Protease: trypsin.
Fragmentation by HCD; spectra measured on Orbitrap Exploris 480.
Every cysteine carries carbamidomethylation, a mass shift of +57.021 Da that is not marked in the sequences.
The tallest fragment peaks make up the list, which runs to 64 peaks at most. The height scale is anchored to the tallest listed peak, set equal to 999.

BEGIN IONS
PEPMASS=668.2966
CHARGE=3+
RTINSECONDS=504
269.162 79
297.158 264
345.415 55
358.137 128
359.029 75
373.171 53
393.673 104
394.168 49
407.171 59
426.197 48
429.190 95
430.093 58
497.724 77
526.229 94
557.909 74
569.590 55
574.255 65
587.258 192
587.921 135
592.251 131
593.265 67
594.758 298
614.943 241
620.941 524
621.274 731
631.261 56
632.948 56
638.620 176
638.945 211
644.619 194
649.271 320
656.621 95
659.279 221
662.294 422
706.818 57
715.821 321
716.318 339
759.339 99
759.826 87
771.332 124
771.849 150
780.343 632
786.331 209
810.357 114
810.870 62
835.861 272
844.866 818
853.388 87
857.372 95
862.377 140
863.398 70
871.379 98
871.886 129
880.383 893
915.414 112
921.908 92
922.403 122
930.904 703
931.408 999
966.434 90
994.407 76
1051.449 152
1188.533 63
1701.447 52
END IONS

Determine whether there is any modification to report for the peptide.
The answer is no.

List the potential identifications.
* AATAEELEHGHAHGPHDSH (0.99)

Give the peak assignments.
y3: 358.14
y5: 592.25
y6: 649.27
y7: 786.33
y7++: 393.67
y8: 857.37
y8++: 429.19
y10: 1051.45
y10++: 526.23
y11++: 594.76
y12++: 659.28
y13++: 715.82
y14++: 780.34
y15++: 844.87
y16++: 880.38
y16+++: 587.26
y17++: 930.90
y17+++: 620.94
y18++: 966.43
y18+++: 644.62
y6-H2O: 631.26
y13-H2O++: 706.82
y14-H2O++: 771.33
y15-H2O++: 835.86
y16-H2O++: 871.38
y17-H2O++: 921.91
b4-H2O: 297.16
b5-H2O: 426.20
b17-H2O++: 871.89
b18-H2O++: 915.41
p-H2O+++: 662.29
internal ATAE: 373.17
internal GPHD: 407.17
y17+++ iso1: 621.27
y13++ iso1: 716.32
y17-H2O++ iso1: 922.40
y17++ iso1: 931.41